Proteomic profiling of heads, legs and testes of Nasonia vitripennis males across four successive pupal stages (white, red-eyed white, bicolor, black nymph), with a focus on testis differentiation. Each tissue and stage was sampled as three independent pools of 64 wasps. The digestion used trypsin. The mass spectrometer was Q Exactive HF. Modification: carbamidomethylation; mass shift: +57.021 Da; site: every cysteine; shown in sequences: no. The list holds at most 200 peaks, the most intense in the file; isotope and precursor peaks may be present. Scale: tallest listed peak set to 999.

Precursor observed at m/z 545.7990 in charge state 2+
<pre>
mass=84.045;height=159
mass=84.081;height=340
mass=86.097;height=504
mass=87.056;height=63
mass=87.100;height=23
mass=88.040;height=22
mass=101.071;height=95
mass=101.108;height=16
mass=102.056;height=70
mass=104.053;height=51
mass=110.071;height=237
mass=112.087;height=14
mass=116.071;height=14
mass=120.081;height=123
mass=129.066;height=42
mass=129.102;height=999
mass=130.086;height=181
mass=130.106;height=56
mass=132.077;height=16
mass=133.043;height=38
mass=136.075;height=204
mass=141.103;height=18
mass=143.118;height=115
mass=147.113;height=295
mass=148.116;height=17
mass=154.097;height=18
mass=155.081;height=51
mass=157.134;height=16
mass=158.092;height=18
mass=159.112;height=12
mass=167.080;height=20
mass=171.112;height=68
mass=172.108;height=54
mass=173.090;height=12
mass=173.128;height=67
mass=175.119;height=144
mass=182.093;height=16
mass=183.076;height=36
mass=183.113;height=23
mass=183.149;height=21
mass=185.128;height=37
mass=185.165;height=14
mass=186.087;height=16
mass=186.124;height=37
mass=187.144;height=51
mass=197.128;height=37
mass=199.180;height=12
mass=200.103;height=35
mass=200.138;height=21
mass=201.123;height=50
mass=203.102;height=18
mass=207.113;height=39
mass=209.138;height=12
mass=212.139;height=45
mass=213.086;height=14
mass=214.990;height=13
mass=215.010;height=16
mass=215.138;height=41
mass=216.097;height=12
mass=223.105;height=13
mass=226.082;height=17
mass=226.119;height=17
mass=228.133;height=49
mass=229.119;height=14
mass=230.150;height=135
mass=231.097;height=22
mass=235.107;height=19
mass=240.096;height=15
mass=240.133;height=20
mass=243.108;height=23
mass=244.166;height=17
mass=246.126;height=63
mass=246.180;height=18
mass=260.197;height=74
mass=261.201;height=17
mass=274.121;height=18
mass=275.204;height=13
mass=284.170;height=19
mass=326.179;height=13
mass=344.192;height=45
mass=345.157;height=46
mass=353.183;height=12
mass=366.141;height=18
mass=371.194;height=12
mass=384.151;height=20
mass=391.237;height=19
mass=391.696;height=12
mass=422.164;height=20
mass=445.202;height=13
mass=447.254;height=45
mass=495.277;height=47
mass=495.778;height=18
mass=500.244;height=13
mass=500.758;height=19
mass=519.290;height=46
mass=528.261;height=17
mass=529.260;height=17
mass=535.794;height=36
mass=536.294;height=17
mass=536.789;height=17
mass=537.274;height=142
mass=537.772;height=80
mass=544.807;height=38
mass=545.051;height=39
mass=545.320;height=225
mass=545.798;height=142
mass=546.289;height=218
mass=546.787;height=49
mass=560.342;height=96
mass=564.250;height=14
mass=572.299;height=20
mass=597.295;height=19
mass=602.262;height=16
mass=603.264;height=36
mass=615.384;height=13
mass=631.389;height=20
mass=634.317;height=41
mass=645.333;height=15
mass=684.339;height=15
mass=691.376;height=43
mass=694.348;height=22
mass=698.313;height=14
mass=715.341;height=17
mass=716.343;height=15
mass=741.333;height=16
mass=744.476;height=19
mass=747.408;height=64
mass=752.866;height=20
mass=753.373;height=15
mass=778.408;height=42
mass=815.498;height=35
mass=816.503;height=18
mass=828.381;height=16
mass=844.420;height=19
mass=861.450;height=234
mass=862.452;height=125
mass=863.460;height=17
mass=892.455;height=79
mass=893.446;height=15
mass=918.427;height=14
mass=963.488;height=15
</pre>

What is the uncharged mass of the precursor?
From (m/z − 1.00728) × 2 we get 1089.583 Da.

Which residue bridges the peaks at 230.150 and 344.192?
The gap comes to 114.042. The residue that fits is asparagine (N), residue mass 114.043.

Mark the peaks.
84.05 [imm(Q-NH3)], 84.08 [imm(K-NH3)], 86.10 [imm(L/I)], 87.06 [imm(N)], 87.10 [imm(L/I) 13C], 88.04 [imm(D)], 101.07 [imm(Q)], 101.11 [imm(K)], 104.05 [imm(M)], 129.10 [y1-H2O], 130.09 [y1-NH3], 130.11 [y1-H2O 13C], 147.11 [y1], 148.12 [y1 13C], 212.14 [b2-H2O], 230.15 [b2], 260.20 [y2], 261.20 [y2 13C], 326.18 [b3-H2O], 344.19 [b3], 391.24 [y3], 495.28 [y8^2], 495.78 [y8^2 13C], 519.29 [y4], 536.79 [parent-H2O^2], 545.80 [parent^2], 572.30 [b5], 634.32 [y5], 747.41 [y6], 844.42 [y7-NH3], 861.45 [y7], 862.45 [y7 13C], 863.46 [y7 13C2]

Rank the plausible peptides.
{"TKNLDQMLK": 0.99}
Likely co-fragmented peptide: QANSMLNSVK (2+, m/z 546.28): 200.10 [b2], 246.18 [y2], 447.25 [y4], 560.34 [y5], 691.38 [y6], 778.41 [y7], 892.46 [y8], 963.49 [y9]